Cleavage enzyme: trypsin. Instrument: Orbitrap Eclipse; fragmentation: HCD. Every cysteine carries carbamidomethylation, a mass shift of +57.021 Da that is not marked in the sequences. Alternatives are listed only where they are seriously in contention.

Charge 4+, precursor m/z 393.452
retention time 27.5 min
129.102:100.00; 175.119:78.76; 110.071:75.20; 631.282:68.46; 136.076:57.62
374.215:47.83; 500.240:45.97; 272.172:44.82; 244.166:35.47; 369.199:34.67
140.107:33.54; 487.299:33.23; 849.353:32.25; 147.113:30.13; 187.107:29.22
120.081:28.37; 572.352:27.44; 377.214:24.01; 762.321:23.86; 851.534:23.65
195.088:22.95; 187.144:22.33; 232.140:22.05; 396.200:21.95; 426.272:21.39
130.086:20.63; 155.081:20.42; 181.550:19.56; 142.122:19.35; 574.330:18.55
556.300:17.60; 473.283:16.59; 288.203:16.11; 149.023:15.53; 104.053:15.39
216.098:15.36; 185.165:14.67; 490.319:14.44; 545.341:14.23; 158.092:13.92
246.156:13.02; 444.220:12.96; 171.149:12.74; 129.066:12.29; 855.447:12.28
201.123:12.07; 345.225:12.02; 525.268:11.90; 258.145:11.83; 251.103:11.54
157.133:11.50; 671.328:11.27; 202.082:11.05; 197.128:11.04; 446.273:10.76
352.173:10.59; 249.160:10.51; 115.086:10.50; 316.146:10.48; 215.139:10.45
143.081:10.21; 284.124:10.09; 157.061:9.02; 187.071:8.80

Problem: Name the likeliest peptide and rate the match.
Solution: EAALHGHK(prop)DFHPR
Confidence in the match: 90%

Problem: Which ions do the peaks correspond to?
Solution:
imm(H) 110.07
imm(F) 120.08
y1-NH3 158.09
y1 175.12
y2 272.17
y9+++ 396.20
y8++ 525.27
y4 556.30
y5 671.33
y6 855.45

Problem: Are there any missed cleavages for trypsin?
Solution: None.

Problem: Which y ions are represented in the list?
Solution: y1, y2, y4, y5, y6, y8 and y9.